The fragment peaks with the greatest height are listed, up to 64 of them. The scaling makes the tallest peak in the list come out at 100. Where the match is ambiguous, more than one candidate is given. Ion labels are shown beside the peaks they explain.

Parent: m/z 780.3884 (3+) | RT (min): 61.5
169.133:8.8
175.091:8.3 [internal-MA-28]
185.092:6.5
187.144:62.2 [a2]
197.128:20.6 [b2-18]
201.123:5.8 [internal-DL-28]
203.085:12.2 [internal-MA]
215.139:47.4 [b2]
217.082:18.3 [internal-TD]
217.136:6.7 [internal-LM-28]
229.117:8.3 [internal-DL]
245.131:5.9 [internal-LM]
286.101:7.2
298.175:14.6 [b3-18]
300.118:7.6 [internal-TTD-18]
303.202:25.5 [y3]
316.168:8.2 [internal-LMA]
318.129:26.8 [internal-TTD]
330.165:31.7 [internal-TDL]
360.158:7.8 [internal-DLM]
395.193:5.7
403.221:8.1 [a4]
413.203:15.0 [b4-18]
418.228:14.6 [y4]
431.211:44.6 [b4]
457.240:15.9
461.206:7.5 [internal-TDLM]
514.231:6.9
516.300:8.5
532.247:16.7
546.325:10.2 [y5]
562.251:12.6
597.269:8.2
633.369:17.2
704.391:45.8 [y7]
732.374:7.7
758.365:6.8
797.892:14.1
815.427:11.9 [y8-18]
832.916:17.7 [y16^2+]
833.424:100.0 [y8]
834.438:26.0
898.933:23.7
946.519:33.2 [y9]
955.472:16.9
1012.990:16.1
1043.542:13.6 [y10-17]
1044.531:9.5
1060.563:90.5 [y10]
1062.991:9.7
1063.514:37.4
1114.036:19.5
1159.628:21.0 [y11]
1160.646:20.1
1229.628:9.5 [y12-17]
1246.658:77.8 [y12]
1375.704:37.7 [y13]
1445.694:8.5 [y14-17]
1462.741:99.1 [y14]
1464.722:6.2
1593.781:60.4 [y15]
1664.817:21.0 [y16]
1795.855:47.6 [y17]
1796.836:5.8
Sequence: ITTDLMAMSESVNIEASKDGVK
Probability: 0.99
Modified residues: none; Molecular formula: C97H167N25O37S2; Theoretical neutral mass: 2338.1396 Da; Mass error: +1.6 ppm; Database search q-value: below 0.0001; Protein match: DNA sliding clamp PCNA (SMACR_04881, A0A8S8ZZH9); Residues: 147-168; Organism: Sordaria macrospora; Neutral mass: 2338.143 Da

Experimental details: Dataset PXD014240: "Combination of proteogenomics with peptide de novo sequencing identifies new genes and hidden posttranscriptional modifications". Derived from Sordaria macrospora. Sample conditions: strain: R19027 (wild type); genotype: wild type; genome: PRJNA391581; material: mycelium; time: 7 days; medium: BMM liquid medium; method: trypsin digestion, pH 8. Digest: trypsin.